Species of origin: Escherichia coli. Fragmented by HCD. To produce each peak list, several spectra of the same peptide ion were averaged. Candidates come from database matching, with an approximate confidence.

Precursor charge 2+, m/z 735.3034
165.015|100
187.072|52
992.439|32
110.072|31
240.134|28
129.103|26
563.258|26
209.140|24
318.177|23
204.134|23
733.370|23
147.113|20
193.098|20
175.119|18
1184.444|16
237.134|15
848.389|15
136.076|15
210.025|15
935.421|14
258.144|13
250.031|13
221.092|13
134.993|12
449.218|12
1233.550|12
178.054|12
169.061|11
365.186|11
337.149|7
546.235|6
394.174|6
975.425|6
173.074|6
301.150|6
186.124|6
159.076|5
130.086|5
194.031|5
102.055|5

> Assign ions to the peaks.
147.11 [y1 +K], 204.13 [y2 +G], 318.18 [y3 +N], 449.22 [y4 +M], 563.26 [y5 +N], 733.37 [y7 +GL], 848.39 [y8 +D], 935.42 [y9 +S], 992.44 [y10 +G], 187.07 [b2 +EG], 129.10 [y1-18], 130.09 [y1-17], 186.12 [y2-18], 301.15 [y3-17], 546.24 [y5-17], 975.43 [y10-17], 169.06 [b2-18], 102.06 [a1], 159.08 [a2]

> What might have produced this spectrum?
EGV[Dioxidation]C[Carbamidomethyl]GSDGLNMNGK (prob. 99%)

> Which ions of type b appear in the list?
b2.

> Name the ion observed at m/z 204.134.
That's y2 at m/z 204.134, in other words the last 2 residues (GK), charge 1+.

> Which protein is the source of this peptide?
Succinate dehydrogenase iron-sulfur subunit (sdhB, P07014), residues 57 to 70.